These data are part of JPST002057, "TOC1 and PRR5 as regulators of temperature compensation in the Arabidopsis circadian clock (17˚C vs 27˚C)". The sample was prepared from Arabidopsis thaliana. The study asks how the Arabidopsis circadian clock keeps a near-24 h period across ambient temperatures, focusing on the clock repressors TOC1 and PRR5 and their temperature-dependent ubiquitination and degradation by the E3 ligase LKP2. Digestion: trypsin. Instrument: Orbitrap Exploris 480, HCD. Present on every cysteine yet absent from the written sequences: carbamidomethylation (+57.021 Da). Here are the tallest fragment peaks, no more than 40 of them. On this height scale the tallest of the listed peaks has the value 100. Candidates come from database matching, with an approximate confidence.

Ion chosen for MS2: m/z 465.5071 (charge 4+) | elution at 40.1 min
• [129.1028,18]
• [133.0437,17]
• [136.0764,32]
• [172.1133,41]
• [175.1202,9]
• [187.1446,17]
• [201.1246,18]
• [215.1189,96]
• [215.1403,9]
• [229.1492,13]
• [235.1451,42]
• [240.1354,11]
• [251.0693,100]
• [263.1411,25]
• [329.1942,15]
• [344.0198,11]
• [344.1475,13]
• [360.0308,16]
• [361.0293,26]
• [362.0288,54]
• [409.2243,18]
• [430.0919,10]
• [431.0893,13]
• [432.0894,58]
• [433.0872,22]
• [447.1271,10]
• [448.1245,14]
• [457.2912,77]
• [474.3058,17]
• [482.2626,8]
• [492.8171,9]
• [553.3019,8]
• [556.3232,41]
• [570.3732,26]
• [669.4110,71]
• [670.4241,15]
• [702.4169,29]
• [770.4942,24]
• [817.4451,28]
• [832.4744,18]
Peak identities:
129.1028: y1-H2O
133.0437: C(cam) immonium
229.1492: y4^2
240.1354: b2-H2O
457.2912: y4
482.2626: b4-H2O
492.8171: y9^2
553.3019: b5-H2O
570.3732: y5
770.4942: y7
Peptide call: EKLEASGCTLTVLPGRK (0.90)
PTMs: only the fixed ones; Chemical formula: C79H139N23O26S; Calculated mass: 1857.9982 Da; Mass error: +0.6 ppm